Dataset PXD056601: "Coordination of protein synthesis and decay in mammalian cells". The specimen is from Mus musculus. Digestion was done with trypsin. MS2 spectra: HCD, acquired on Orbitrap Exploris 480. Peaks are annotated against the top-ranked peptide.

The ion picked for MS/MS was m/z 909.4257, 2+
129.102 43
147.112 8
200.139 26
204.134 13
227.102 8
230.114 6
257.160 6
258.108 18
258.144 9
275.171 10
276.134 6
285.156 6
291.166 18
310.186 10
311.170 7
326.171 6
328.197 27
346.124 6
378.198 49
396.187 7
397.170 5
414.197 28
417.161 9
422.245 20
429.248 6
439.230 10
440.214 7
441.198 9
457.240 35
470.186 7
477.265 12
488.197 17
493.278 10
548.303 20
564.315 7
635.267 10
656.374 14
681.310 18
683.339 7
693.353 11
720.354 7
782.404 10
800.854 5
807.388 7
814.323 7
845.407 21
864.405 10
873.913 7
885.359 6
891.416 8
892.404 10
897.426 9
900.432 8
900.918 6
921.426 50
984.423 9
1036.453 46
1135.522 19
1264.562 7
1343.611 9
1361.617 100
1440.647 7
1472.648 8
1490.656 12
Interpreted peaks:
147.11,y1 +K
204.13,y2 +G
291.17,y3 +S
378.20,y4 +S
477.27,y5 +V
548.30,y6 +A
720.35,y8 +GD
807.39,y9 +S
864.41,y10 +G
921.43,y11 +G
1036.45,y12 +N[Deamidated]
1135.52,y13 +V
1264.56,y14 +E
1361.62,y15 +P
681.31,y15++
1490.66,y16 +E
873.91,y18++ +KQ
200.14,b2 +AK
328.20,b3 +Q
457.24,b4 +E
683.34,b6 +PE
782.40,b7 +V
897.43,b8 +N[Deamidated]
1440.65,b15
129.10,y1-H2O
1343.61,y15-H2O
1472.65,y16-H2O
800.85,y17-H2O++
310.19,b3-H2O
311.17,b3-NH3
439.23,b4-H2O
440.21,b4-NH3
429.25,a4
900.92,precursor-NH3++
227.10,internal-EP
230.11,internal-QE-CO
257.16,internal-KQ
258.11,internal-QE
258.14,internal-AVS
326.17,internal-PEV
441.20,internal-PEVN[Deamidated]
Best candidate: AKQEPEVN[Deamidated]GGSGDAVSSGK
How sure: confident, 99%
Modifications: deamidation on N8; Chemical formula: C73H120N22O32; Backbone bonds with an ion: 17 of 18; Source protein: Nuclear autoantigenic sperm protein (Nasp, Q99MD9); Protein positions: 721-739; Measured neutral mass: 1816.837 Da; Residues whose order the peaks leave open: G12-D13